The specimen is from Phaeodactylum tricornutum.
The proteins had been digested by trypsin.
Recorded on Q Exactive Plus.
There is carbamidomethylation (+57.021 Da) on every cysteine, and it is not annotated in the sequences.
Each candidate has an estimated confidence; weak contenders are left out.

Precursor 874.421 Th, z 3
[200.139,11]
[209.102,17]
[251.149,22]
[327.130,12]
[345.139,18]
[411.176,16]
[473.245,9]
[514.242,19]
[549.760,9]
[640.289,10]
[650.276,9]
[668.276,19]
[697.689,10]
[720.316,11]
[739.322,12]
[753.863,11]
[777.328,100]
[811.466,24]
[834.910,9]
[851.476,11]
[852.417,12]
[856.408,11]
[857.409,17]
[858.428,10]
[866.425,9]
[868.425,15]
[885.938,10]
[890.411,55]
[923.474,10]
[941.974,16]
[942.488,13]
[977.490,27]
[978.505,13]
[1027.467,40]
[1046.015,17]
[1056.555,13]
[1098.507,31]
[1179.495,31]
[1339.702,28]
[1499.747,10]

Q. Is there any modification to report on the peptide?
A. Negative.

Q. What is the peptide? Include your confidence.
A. ETNWHALTKEEALAHLGCSPNSR - confident

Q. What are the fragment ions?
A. 473.245 [y4]; 720.316 [y6]; 777.328 [y7]; 890.411 [y8]; 1027.467 [y9]; 514.242 [y9^2]; 1098.507 [y10]; 549.760 [y10^2]; 834.910 [y15^2]; 941.974 [y17^2]; 977.490 [y18^2]; 1046.015 [y19^2]; 345.139 [b3]; 668.276 [b5]; 739.322 [b6]; 866.425 [b15^2]; 327.130 [b3-H2O]; 753.863 [b13-NH3^2]; 857.409 [b15-H2O^2]; 868.425 [prec-H2O^3]; 209.102 [internal-HA]; 251.149 [internal-HL]

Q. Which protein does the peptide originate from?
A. Cation-transporting P-type ATPase N-terminal domain-containing protein (PTTT1_LOCUS34253, A0A8J9X4D7), residues 19 to 41.

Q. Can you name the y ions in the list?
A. y4, y6, y7, y8, y9, y10, y15, y17, y18 and y19.

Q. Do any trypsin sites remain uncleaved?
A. Cleavage did not occur after K9; the total is 1.